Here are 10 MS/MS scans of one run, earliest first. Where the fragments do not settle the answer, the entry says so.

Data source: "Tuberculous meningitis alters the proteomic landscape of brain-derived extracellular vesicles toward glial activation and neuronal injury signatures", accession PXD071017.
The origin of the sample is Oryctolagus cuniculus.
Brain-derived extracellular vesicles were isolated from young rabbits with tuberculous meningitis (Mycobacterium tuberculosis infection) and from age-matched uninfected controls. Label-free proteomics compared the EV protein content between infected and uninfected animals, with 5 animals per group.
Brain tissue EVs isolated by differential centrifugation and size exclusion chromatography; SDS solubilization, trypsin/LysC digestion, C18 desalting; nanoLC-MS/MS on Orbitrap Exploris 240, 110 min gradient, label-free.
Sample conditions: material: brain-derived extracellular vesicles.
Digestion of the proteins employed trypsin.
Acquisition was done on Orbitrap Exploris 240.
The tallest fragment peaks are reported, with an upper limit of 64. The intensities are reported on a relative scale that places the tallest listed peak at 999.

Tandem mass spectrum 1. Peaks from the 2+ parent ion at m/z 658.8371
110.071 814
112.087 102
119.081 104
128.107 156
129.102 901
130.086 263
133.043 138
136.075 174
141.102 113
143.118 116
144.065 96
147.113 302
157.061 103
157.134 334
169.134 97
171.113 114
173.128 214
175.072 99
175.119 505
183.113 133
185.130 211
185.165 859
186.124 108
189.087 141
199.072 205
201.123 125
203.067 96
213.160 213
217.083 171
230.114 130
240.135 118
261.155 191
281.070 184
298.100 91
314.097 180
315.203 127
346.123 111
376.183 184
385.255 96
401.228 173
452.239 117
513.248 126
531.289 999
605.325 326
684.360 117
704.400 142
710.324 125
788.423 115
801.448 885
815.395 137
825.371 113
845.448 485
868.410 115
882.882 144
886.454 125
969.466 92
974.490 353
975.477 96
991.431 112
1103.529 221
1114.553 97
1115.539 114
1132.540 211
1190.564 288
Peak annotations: 129.102 = y1-H2O, 130.086 = y1-NH3, 147.113 = y1, 157.134 = a2, 185.130 = b2, 201.123 = y2-NH3, 401.228 = y8^2+, 605.325 = y6, 704.400 = y7, 801.448 = y8, 1114.553 = y11-H2O, 1115.539 = y11-NH3, 1132.540 = y11
Match: LAN(deam)SEPVGTQTAK
P(correct): 80%
Alternatives: something else (prob. 20%)
Neutral mass: 1315.660 Da

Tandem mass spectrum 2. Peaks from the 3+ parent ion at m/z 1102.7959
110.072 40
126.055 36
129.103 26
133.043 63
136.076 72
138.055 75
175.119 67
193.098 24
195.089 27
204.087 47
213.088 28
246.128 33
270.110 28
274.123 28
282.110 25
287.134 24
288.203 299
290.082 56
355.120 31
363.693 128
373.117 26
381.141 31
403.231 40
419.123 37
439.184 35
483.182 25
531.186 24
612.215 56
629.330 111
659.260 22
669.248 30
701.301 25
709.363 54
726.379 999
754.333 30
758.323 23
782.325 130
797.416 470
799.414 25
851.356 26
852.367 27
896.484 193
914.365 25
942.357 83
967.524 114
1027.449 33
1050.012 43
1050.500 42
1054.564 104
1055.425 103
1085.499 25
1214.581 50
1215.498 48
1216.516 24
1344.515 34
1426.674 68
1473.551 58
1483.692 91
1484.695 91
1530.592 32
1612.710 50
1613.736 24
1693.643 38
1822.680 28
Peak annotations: 110.072 = immonium H, 133.043 = immonium C(cam), 136.076 = immonium Y, 175.119 = y1, 195.089 = b2, 213.088 = internal PD, 246.128 = internal LC(cam)-CO, 270.110 = internal GPD, 274.123 = internal LC(cam), 288.203 = y2, 290.082 = internal C(cam)E, 355.120 = b3, 363.693 = y6^2+, 373.117 = internal PDC(cam), 403.231 = y3, 419.123 = internal C(cam)EE, 439.184 = internal PPED, 483.182 = b4, 531.186 = internal PDC(cam)SA, 612.215 = b5, 629.330 = y5, 669.248 = b6, 709.363 = y6-NH3, 726.379 = y6, 754.333 = a7, 782.325 = b7, 797.416 = y7, 896.484 = y8, 914.365 = a8, 942.357 = b8, 967.524 = y9, 1027.449 = a9, 1054.564 = y10, 1055.425 = b9, 1214.581 = y11, 1344.515 = b11, 1426.674 = y13, 1473.551 = b12, 1483.692 = y14, 1484.695 = y14 M+1, 1530.592 = b13, 1612.710 = y15, 1693.643 = b14, 1822.680 = b15
Match: GHC(cam)QEGLC(cam)IC(cam)EEGYEGPDC(cam)SAVAPPEDLR selected as M+1
P(correct): 99%
Alternatives: -
Modifications: carbamidomethylation on C3, carbamidomethylation on C8, carbamidomethylation on C10 and carbamidomethylation on C19 | Calculated mass: 3304.3529 Da | Source protein: Tenascin-R (TNR, G1TEG5) | Neutral mass: 3305.366 Da (M+1 peak)

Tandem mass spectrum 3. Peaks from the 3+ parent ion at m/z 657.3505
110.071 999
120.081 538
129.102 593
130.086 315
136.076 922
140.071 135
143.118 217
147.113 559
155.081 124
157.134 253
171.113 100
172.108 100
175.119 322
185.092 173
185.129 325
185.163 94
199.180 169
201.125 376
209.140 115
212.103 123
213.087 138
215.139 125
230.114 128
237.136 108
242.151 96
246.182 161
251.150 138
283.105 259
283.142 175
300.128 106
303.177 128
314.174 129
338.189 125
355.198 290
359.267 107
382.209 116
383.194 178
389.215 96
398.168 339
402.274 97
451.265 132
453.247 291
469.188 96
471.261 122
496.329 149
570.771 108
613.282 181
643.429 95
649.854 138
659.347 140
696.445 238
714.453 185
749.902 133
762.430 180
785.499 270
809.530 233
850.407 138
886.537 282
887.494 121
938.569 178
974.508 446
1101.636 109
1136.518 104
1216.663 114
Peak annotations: 110.071 = immonium H, 129.102 = y1-H2O, 130.086 = y1-NH3, 136.076 = immonium Y, 147.113 = y1, 212.103 = b2-H2O, 213.087 = b2-NH3, 230.114 = b2, 242.151 = internal GLA, 246.182 = y2, 283.142 = internal PGQ, 359.267 = y3, 382.209 = b4-H2O, 383.194 = b4-NH3, 398.168 = internal PGQD, 451.265 = internal ISLH, 453.247 = b5-H2O, 471.261 = b5, 496.329 = y4, 696.445 = y6, 749.902 = y13^2+, 809.530 = y7, 850.407 = b9-H2O, 938.569 = y8, 1101.636 = y9, 1216.663 = y10
Match: QTGLAPGQDYEISLHIVK selected as M+1
P(correct): 99%
Alternatives: -
Modifications: none | Calculated mass: 1968.0316 Da | Source protein: Tenascin (TNC, G1TW43) | Neutral mass: 1969.030 Da (M+1 peak)

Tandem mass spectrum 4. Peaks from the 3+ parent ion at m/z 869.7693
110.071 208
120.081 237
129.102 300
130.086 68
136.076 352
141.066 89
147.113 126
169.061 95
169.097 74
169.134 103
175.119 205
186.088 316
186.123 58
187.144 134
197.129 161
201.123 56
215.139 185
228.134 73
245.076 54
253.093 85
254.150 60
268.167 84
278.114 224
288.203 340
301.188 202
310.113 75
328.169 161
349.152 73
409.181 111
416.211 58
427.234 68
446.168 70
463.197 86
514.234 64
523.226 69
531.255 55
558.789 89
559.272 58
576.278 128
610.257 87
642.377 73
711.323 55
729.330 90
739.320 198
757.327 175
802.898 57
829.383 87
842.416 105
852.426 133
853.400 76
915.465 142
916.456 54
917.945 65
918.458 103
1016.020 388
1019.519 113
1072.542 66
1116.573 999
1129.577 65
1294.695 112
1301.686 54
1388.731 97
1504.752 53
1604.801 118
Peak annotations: 136.076 = immonium Y, 169.061 = b2-NH3, 169.134 = internal PV-CO, 175.119 = y1, 186.088 = b2, 186.123 = internal GK, 197.129 = internal PV, 201.123 = internal VT, 228.134 = internal NL, 278.114 = internal NY, 288.203 = y2, 328.169 = internal PVM, 349.152 = b3, 427.234 = internal PVMV, 446.168 = b4-NH3, 463.197 = b4, 514.234 = internal PPMTS, 558.789 = y10^2+, 576.278 = b5, 802.898 = y15^2+, 852.426 = y16^2+, 917.945 = y17^2+, 1016.020 = y19^2+, 1019.519 = y9, 1072.542 = y20^2+, 1116.573 = y10, 1129.577 = y21^2+, 1301.686 = y12, 1388.731 = y13, 1604.801 = y15
Match: ANYNLPVMVTDSGKPPMTSVTDLR selected as M+1
P(correct): 99%
Alternatives: -
Modifications: none | Calculated mass: 2605.2880 Da | Source protein: Cadherin-13 (CDH13, G1TL92) | Neutral mass: 2606.286 Da (M+1 peak)

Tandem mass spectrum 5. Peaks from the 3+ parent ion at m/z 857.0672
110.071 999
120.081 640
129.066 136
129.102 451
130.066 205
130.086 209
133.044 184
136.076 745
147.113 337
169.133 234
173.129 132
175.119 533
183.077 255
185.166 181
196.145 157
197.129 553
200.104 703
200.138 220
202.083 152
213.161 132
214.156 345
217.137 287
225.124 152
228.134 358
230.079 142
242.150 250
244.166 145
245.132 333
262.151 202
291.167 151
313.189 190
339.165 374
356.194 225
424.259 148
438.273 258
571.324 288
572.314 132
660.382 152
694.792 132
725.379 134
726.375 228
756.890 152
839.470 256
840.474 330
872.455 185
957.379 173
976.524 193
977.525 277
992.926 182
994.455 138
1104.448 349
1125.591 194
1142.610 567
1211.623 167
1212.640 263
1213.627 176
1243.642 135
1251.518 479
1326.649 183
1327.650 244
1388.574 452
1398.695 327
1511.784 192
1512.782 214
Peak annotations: 110.071 = immonium H, 120.081 = immonium F, 133.044 = immonium C(cam), 136.076 = immonium Y, 175.119 = y1, 214.156 = a2, 225.124 = b2-NH3, 242.150 = b2, 262.151 = y2, 339.165 = b3-NH3, 356.194 = b3, 694.792 = y10^2+, 957.379 = y7, 1104.448 = y8, 1251.518 = y9, 1388.574 = y10
Match: QLNIVQNAEAVHFFC(cam)NYEESR selected as M+1
P(correct): 60%
Alternatives: QLNIVQN(deam)AEAVHFFC(cam)NYEESR (prob. 20%); QLNIVQ(deam)NAEAVHFFC(cam)NYEESR (prob. 5%)
A deamidated peptide is hard to tell from a heavier isotope of the unmodified one.
Source protein: 4-aminobutyrate aminotransferase, mitochondrial (ABAT, A0A5F9DN53) | Neutral mass: 2568.180 Da (M+1 peak)

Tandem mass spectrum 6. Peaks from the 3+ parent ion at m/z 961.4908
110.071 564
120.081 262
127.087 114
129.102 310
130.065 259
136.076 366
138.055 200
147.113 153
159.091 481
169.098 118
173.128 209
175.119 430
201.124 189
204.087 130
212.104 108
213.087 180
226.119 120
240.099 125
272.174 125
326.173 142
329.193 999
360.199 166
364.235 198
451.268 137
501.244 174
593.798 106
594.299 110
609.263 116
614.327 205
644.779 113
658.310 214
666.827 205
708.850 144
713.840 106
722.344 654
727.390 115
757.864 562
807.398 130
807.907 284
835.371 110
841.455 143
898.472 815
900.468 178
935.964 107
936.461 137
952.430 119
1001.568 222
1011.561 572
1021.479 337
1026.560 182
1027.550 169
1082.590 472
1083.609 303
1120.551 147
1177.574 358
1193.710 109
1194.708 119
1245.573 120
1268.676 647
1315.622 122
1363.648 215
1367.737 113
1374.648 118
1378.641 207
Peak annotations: 110.071 = immonium H, 159.091 = immonium W, 175.119 = y1, 272.174 = y2, 329.193 = y3, 364.235 = b3, 451.268 = b4, 501.244 = y5, 593.798 = b10^2+, 594.299 = b10^2+ M+1, 614.327 = y6, 658.310 = b11^2+, 713.840 = b12-NH3^2+, 722.344 = b12^2+, 757.864 = b13^2+, 807.398 = b14^2+, 807.907 = b14^2+ M+1, 841.455 = y8, 898.472 = y9, 935.964 = b16^2+, 936.461 = b16^2+ M+1, 1011.561 = y10, 1026.560 = b9, 1082.590 = y11, 1268.676 = y12, 1315.622 = b11, 1367.737 = y13
Match: LLHSPHQNVC(cam)EQAVWALGNIIGDGPR selected as M+1
P(correct): 99%
Alternatives: -
Modifications: carbamidomethylation on C10 | Calculated mass: 2880.4453 Da | Source protein: Importin subunit alpha (KPNA4, G1SG68) | Neutral mass: 2881.451 Da (M+1 peak)

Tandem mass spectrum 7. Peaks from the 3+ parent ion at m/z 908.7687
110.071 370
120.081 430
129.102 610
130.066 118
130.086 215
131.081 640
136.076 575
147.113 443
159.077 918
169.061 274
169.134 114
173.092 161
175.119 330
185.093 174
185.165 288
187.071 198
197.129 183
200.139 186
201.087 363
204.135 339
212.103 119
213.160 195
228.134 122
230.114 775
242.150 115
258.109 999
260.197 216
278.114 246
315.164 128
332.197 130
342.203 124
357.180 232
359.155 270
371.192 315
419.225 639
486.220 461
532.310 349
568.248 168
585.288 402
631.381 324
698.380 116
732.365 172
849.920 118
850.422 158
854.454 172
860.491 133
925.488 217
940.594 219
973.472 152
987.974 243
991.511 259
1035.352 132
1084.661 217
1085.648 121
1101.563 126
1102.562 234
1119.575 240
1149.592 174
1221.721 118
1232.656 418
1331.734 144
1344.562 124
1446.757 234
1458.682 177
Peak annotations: 110.071 = immonium H, 120.081 = immonium F, 129.102 = y1-H2O, 130.086 = y1-NH3, 131.081 = a2, 136.076 = immonium Y, 147.113 = y1, 159.077 = b2, 169.061 = internal EG-H2O, 173.092 = internal AE-CO, 185.093 = internal SP, 185.165 = internal LV-CO, 187.071 = internal EG, 200.139 = internal NI-CO, 201.087 = internal AE, 204.135 = y2, 212.103 = b3-H2O, 213.160 = internal LV, 228.134 = internal NI, 230.114 = b3, 278.114 = internal YN, 315.164 = y3-NH3, 332.197 = y3, 359.155 = b4, 419.225 = y4, 532.310 = y5, 631.381 = y6, 849.920 = y16^2+, 850.422 = y16^2+ M+1, 940.594 = y9, 987.974 = y18^2+
Match: SAAEYNIFEGMEC(cam)HGSPLVVISQGK selected as M+1
P(correct): 95%
Alternatives: -
Modifications: carbamidomethylation on C13 | Calculated mass: 2722.2731 Da | Neutral mass: 2723.284 Da (M+1 peak)

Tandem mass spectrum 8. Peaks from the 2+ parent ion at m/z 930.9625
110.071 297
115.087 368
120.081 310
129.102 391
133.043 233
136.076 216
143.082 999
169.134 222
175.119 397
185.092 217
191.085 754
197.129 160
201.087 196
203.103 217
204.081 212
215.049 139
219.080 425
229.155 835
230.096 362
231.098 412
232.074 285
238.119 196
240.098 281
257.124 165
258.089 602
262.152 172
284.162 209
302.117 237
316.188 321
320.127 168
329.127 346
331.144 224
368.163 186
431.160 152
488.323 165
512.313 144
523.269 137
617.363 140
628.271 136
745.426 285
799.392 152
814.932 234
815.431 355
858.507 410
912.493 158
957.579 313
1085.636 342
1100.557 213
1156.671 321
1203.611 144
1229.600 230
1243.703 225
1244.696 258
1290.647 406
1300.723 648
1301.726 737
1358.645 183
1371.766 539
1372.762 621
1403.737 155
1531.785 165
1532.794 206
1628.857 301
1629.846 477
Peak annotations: 133.043 = immonium C(cam), 175.119 = y1, 204.081 = a2, 232.074 = b2, 262.152 = y2, 329.127 = b3, 488.323 = y4, 617.363 = y5, 745.426 = y6, 814.932 = y15^2+, 815.431 = y15^2+ M+1, 858.507 = y7, 957.579 = y8, 1085.636 = y9, 1156.671 = y10, 1243.703 = y11, 1244.696 = y11 M+1, 1300.723 = y12, 1301.726 = y12 M+1, 1371.766 = y13, 1372.762 = y13 M+1, 1531.785 = y14, 1532.794 = y14 M+1, 1628.857 = y15
Match: AC(cam)PC(cam)AGSAQVLQELLSR selected as M+1
P(correct): 99%
Alternatives: -
Modifications: carbamidomethylation on C2 and carbamidomethylation on C4 | Calculated mass: 1858.9030 Da | Source protein: Tenascin-R (TNR, G1TEG5) | Neutral mass: 1859.910 Da (M+1 peak)

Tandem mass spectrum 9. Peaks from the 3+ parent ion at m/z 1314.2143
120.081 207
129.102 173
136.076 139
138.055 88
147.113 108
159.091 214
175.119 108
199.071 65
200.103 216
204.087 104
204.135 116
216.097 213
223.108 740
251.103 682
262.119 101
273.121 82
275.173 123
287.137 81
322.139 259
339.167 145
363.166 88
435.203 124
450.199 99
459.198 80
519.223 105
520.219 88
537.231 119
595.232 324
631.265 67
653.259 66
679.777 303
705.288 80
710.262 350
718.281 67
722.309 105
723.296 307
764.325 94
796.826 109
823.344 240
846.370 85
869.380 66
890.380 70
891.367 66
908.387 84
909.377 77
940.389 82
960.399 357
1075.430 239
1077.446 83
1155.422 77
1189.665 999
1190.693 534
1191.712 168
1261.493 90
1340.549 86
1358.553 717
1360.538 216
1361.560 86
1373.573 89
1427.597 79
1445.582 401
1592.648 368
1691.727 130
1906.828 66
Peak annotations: 120.081 = immonium F, 129.102 = y1-H2O, 136.076 = immonium Y, 147.113 = y1, 159.091 = immonium W, 200.103 = internal AQ, 204.135 = y2, 216.097 = internal QS, 223.108 = a2, 251.103 = b2, 262.119 = internal FN, 273.121 = internal SQG, 275.173 = y3, 287.137 = internal AQS, 322.139 = b3, 363.166 = internal YAQ, 435.203 = y4, 450.199 = b4, 459.198 = internal SQGW, 519.223 = b5-H2O, 537.231 = b5, 595.232 = y5, 679.777 = y12^2+, 705.288 = b7-NH3, 710.262 = y6, 722.309 = b7, 723.296 = y13^2+, 796.826 = y14^2+, 823.344 = y7, 846.370 = y15^2+, 890.380 = b8-H2O, 891.367 = b8-NH3, 908.387 = b8, 960.399 = y8, 1075.430 = y9, 1077.446 = b9-NH3, 1261.493 = y11, 1340.549 = y12-H2O, 1358.553 = y12, 1445.582 = y13, 1592.648 = y14, 1691.727 = y15, 1906.828 = y17
Match: SYAQSQGWWTGEDEFNFSQVFSPADDHLDC(cam)C(cam)AGK selected as M+1
P(correct): 80%
Alternatives: SYAQSQGWWTGEDEFN(deam)FSQVFSPADDHLDC(cam)C(cam)AGK (prob. 20%)
A deamidated peptide is hard to tell from a heavier isotope of the unmodified one.
Source protein: Secernin 1 (SCRN1, A0A5F9CBZ6) | Neutral mass: 3939.621 Da (M+1 peak)

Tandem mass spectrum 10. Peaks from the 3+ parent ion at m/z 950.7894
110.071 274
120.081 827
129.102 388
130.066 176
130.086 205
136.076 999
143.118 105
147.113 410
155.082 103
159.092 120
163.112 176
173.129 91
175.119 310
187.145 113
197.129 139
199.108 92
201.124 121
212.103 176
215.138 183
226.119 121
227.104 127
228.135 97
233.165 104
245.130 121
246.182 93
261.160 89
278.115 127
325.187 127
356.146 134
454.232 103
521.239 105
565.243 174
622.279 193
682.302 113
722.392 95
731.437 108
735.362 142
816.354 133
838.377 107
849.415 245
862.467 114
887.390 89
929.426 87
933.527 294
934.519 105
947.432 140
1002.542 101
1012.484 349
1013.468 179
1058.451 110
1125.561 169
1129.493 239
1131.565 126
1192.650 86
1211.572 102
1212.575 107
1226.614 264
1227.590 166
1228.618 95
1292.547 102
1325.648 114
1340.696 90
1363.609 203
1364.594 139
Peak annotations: 110.071 = immonium H, 120.081 = immonium F, 129.102 = y1-H2O, 130.086 = y1-NH3, 136.076 = immonium Y, 147.113 = y1, 187.145 = internal LT-CO, 197.129 = internal LT-H2O, 215.138 = internal LT, 228.135 = internal NL, 233.165 = internal FL-CO, 261.160 = internal FL, 278.115 = b3, 521.239 = y4, 565.243 = b12^2+, 622.279 = y5, 682.302 = b14^2+, 735.362 = y6, 816.354 = b8, 849.415 = y7, 887.390 = b9, 1012.484 = y8, 1058.451 = b11, 1125.561 = y9, 1129.493 = b12, 1226.614 = y10, 1292.547 = b13, 1363.609 = b14
Match: GYGLC(cam)HGAAGNAYAFLTLYNLTQDMK selected as M+1
P(correct): 99%
Alternatives: -
Modifications: carbamidomethylation on C5 | Calculated mass: 2848.3313 Da | Source protein: Glutathione S-transferase LANCL1 (LANCL1, G1TE96) | Neutral mass: 2849.346 Da (M+1 peak)